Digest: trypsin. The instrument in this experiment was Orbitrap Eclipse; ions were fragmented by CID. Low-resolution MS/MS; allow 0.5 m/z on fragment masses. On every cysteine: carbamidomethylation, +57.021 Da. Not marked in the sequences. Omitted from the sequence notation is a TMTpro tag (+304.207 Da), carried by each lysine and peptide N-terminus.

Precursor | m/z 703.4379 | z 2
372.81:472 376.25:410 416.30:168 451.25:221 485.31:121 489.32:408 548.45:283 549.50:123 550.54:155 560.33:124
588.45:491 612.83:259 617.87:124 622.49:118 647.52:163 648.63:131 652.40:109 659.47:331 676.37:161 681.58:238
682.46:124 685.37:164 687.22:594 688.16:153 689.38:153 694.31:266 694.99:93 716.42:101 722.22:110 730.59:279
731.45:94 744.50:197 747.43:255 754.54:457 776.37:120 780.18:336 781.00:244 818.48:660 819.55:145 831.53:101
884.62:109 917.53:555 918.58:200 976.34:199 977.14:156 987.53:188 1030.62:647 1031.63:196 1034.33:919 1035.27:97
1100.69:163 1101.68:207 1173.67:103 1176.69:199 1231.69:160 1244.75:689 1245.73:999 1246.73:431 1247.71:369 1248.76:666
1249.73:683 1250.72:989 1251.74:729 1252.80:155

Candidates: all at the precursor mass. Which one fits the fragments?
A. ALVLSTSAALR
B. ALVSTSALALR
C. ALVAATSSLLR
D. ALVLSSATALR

C; ALVAATSSLLR.

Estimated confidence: 99%
Explained peaks:
818.48  y8
1030.62  y10
917.53  y9
588.45  b3
376.25  b1
489.32  b2
659.47  b4
730.59  b5
694.31  parent-H2O²⁺
747.43  y7
1031.63  y10 M+1
987.53  b8-H2O
1100.69  b9-H2O
676.37  y6
1231.69  b10
819.55  y8 M+1
560.33  a3
831.53  b6
731.45  b5 M+1